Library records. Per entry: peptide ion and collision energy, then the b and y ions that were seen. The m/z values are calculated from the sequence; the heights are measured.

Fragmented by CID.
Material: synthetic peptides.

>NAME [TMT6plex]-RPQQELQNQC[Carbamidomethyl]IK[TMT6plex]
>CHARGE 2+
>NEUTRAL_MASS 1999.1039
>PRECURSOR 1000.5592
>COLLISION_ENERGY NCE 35
376.276	6802 [y1]
386.271	4199 [b1]
483.324	100 [b2]
489.360	3101 [y2]
491.288	400 [b6++]
555.317	200 [b7++]
611.383	1600 [b3]
612.338	600 [b8++]
649.390	4600 [y3]
676.368	1200 [b9++]
739.441	1801 [b4]
756.383	2200 [b10++]
759.401	800 [y10++]
777.449	2300 [y4]
807.927	1400 [y11++]
812.925	1600 [b11++]
868.484	7100 [b5]
891.492	5498 [y5]
981.568	2100 [b6]
1019.551	2400 [y6]
1109.626	3701 [b7]
1132.635	6499 [y7]
1223.669	3501 [b8]
1261.677	2500 [y8]
1351.728	3000 [b9]
1389.736	1100 [y9]
1511.759	1000 [b10]
1517.794	300 [y10]
1614.847	10000 [y11]
1624.843	4600 [b11]

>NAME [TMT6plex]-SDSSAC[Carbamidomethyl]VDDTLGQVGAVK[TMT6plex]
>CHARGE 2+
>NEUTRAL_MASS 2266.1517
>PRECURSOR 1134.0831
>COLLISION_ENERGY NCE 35
317.202	119 [b1]
376.276	2262 [y1]
432.229	1904 [b2]
475.344	952 [y2]
519.261	357 [b3]
546.381	595 [y3]
603.403	2739 [y4]
606.293	714 [b4]
677.330	833 [b5]
702.471	1904 [y5]
715.906	238 [y12++]
830.530	714 [y6]
831.440	238 [y14++]
837.361	1190 [b6]
887.551	3096 [y7]
936.429	952 [b7]
975.986	119 [y17++]
1000.635	1428 [y8]
1051.456	5596 [b8]
1101.683	10000 [y9]
1166.483	4761 [b9]
1216.710	3809 [y10]
1267.531	1071 [b10]
1331.737	1428 [y11]
1380.615	1428 [b11]
1430.805	595 [y12]
1437.636	476 [b12]
1565.695	1786 [b13]
1590.836	833 [y13]
1661.873	476 [y14]
1664.764	1548 [b14]
1721.785	476 [b15]
1748.905	357 [y15]
1792.822	952 [b16]
1835.937	1786 [y16]
1891.891	1428 [b17]
1950.964	238 [y17]

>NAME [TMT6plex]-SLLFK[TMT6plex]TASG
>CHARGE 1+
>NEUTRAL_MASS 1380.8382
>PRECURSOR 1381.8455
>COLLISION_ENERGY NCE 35
430.286	500 [b2]
543.370	1500 [b3]
690.439	1600 [b4]
692.414	1200 [y5]
839.482	2200 [y6]
952.567	1600 [y7]
1047.697	10000 [b5]
1065.651	2100 [y8]
1148.744	6499 [b6]
1219.781	7402 [b7]
1306.813	7500 [b8]

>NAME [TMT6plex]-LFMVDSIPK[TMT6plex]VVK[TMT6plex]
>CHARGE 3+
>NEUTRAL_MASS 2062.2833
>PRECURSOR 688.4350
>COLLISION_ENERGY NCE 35
343.254	1000 [b1]
376.276	2100 [y1]
466.339	200 [y4++]
475.344	800 [y2]
490.323	1100 [b2]
514.865	9302 [y5++]
571.407	700 [y6++]
574.413	1000 [y3]
614.923	10000 [y7++]
621.363	1100 [b3]
672.437	1300 [y8++]
720.432	900 [b4]
721.971	800 [y9++]
745.446	1100 [b9++]
787.491	800 [y10++]
794.980	600 [b10++]
835.459	4600 [b5]
844.515	1300 [b11++]
861.025	1700 [y11++]
922.491	2000 [b6]
931.670	200 [y4]
1028.723	2300 [y5]
1035.575	1600 [b7]

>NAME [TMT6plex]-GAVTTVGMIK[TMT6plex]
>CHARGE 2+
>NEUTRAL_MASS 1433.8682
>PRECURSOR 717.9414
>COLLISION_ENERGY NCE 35
287.192	2200 [b1]
358.229	4600 [b2]
376.276	7202 [y1]
457.297	4700 [b3]
489.360	3301 [y2]
558.345	3000 [b4]
574.849	100 [y9++]
620.400	1899 [y3]
659.393	4299 [b5]
677.422	10000 [y4]
758.461	4299 [b6]
776.490	3999 [y5]
815.482	3701 [b7]
877.538	4500 [y6]
946.523	4199 [b8]
978.586	7100 [y7]
1059.607	3401 [b9]
1077.654	3000 [y8]
1148.691	800 [y9]

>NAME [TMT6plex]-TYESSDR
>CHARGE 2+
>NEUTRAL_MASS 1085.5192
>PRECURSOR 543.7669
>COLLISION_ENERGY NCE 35
175.119	4399 [y1]
290.146	400 [y2]
377.178	500 [y3]
378.662	200 [y6++]
464.210	7402 [y4]
494.281	4500 [b2]
593.253	600 [y5]
623.324	7500 [b3]
710.356	1300 [b4]
797.388	900 [b5]
912.415	10000 [b6]

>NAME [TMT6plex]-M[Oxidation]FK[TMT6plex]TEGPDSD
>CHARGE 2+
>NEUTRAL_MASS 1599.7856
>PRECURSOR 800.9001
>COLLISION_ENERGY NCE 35
377.206	200 [b1]
433.157	200 [y4]
490.178	300 [y5]
524.274	2700 [b2]
556.315	2400 [b5++]
584.825	600 [b6++]
612.801	600 [y9++]
619.221	400 [y6]
633.352	300 [b7++]
690.865	10000 [b8++]
720.268	800 [y7]
734.381	2000 [b9++]
881.532	300 [b3]
982.580	200 [b4]
1077.526	400 [y8]
1111.622	500 [b5]
1168.644	200 [b6]
1224.595	500 [y9]
1380.723	300 [b8]

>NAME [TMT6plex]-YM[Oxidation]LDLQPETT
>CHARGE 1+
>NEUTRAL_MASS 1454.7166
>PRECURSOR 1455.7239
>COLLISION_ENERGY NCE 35
540.269	200 [b2]
653.353	300 [b3]
768.380	2400 [b4]
881.464	1700 [b5]
1009.523	10000 [b6]
1106.575	100 [b7]
1235.618	1200 [b8]
1336.666	1400 [b9]

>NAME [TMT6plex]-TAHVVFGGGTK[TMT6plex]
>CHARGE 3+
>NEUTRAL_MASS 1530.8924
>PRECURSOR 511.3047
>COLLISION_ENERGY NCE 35
270.161	2500 [b3++]
319.695	10000 [b4++]
324.698	100 [y5++]
331.218	100 [b1]
369.229	9902 [b5++]
376.276	2000 [y1]
398.232	1801 [y6++]
402.255	800 [b2]
442.763	5498 [b6++]
447.766	800 [y7++]
471.274	7202 [b7++]
477.323	1600 [y2]
497.300	800 [y8++]
499.785	3701 [b8++]
528.295	2000 [b9++]
534.345	1899 [y3]
539.314	3301 [b3]
565.830	500 [y9++]
578.819	1899 [b10++]
591.366	3899 [y4]
601.348	100 [y10++]
638.382	1801 [b4]
648.388	6899 [y5]
737.451	1700 [b5]
795.456	5298 [y6]
894.525	600 [y7]

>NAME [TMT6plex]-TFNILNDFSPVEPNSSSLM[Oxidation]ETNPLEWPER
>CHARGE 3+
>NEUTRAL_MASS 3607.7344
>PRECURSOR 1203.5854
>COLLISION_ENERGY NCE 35
401.214	2100 [y3]
478.286	200 [b2]
587.294	5200 [y4]
592.329	400 [b3]
635.807	100 [y10++]
705.413	600 [b4]
709.324	1000 [y11++]
716.336	1100 [y5]
765.867	200 [y12++]
809.383	300 [y13++]
818.497	1400 [b5]
829.420	200 [y6]
852.898	500 [y14++]
896.415	500 [y15++]
926.473	3401 [y7]
932.540	1100 [b6]
953.436	400 [y16++]
1001.962	9600 [y17++]
1040.516	2200 [y8]
1047.567	2200 [b7]
1066.484	5601 [y18++]
1116.018	400 [y19++]
1141.564	1000 [y9]
1164.544	10000 [y20++]
1208.060	200 [y21++]
1270.606	1000 [y10]
1281.668	8901 [b9]
1339.108	300 [y23++]
1378.720	200 [b10]
1396.129	700 [y24++]
1417.642	1600 [y11]
1452.672	300 [y25++]
1477.789	4900 [b11]
1509.214	500 [y26++]
1530.726	300 [y12]
1566.235	100 [y27++]
1606.831	9199 [b12]
1617.758	800 [y13]
1703.884	200 [b13]
1704.790	300 [y14]
1817.927	300 [b14]
1904.959	200 [b15]
1905.865	200 [y16]
1991.991	200 [b16]

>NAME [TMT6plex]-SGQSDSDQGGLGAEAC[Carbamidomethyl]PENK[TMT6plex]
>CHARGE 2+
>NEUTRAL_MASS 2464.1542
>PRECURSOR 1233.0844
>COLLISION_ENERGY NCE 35
376.276	700 [y1]
490.319	2100 [y2]
502.282	700 [b3]
589.314	700 [b4]
619.361	300 [y3]
687.848	300 [y11++]
704.341	5200 [b5]
716.414	5200 [y4]
791.373	400 [b6]
876.445	2200 [y5]
906.400	10000 [b7]
938.931	100 [y16++]
947.482	3401 [y6]
1034.459	1700 [b8]
1074.987	200 [y19++]
1076.524	2100 [y7]
1091.480	1100 [b9]
1147.562	1100 [y8]
1148.502	1500 [b10]
1204.583	2800 [y9]
1261.586	2100 [b11]
1317.667	700 [y10]
1318.607	900 [b12]
1374.688	1200 [y11]
1389.644	1300 [b13]
1431.710	1801 [y12]
1518.687	1899 [b14]
1559.769	3401 [y13]
1589.724	1300 [b15]
1674.795	400 [y14]
1749.755	2400 [b16]
1761.828	3701 [y15]
1876.854	300 [y16]
1963.886	400 [y17]
1975.850	600 [b18]

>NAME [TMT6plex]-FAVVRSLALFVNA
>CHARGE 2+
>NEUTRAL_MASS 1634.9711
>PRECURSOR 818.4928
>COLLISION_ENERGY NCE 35
303.166	227 [y3]
377.239	341 [b1]
445.276	227 [b6++]
448.276	682 [b2]
450.235	227 [y4]
501.819	341 [b7++]
537.337	568 [b8++]
545.324	341 [y10++]
547.344	682 [b3]
563.319	114 [y5]
593.879	2159 [b9++]
594.859	568 [y11++]
634.356	341 [y6]
646.413	682 [b4]
667.413	7954 [b10++]
716.948	10000 [b11++]
747.440	1364 [y7]
773.969	8750 [b12++]
802.514	454 [b5]
990.573	568 [y9]
1002.630	795 [b7]
1073.667	909 [b8]
1089.641	795 [y10]
1186.751	1818 [b9]
1188.710	454 [y11]
1259.747	795 [y12]
1333.819	1023 [b10]
1432.888	909 [b11]

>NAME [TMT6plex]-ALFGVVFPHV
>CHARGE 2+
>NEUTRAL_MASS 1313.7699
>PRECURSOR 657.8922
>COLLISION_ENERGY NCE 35
255.145	1300 [y2]
301.207	200 [b1]
352.198	4700 [y3]
414.291	300 [b2]
499.266	900 [y4]
561.360	400 [b3]
598.335	600 [y5]
599.353	6499 [b9++]
618.381	500 [b4]
717.450	2700 [b5]
754.425	200 [y7]
816.518	6499 [b6]
901.493	200 [y8]
963.586	10000 [b7]
1014.577	100 [y9]
1060.639	200 [b8]